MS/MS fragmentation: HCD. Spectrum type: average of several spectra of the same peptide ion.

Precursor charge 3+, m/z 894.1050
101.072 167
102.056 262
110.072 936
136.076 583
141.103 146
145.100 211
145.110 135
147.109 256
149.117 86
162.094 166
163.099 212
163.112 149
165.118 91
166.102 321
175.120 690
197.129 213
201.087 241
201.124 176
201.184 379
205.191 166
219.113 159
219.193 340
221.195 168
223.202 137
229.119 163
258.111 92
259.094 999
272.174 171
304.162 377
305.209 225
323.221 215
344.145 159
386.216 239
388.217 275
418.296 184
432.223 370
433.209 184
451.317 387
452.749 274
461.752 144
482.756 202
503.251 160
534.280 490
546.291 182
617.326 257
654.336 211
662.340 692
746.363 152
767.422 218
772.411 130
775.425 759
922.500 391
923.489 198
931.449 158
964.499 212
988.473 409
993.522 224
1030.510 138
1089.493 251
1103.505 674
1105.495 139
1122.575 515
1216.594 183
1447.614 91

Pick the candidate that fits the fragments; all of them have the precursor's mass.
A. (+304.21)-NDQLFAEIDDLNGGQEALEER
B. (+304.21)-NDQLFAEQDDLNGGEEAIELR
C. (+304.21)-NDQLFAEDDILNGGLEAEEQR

A

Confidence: very high, 99%
Fragment matches: imm(Q) (101.072) | imm(E) (102.056) | y1+ (175.120) | y2+ (304.162) | intact tag (305.209) | internal IDD (344.145) | y3+ (433.209) | b2+ (534.280) | y4+ (546.291) | y5+ (617.326) | b3+ (662.340) | y6+ (746.363) | b4+ (775.425) | b5+ (922.500) | b5+ M+1 (923.489) | y8+ (931.449) | y9+ (988.473) | b6+ (993.522) | b7+ (1122.575)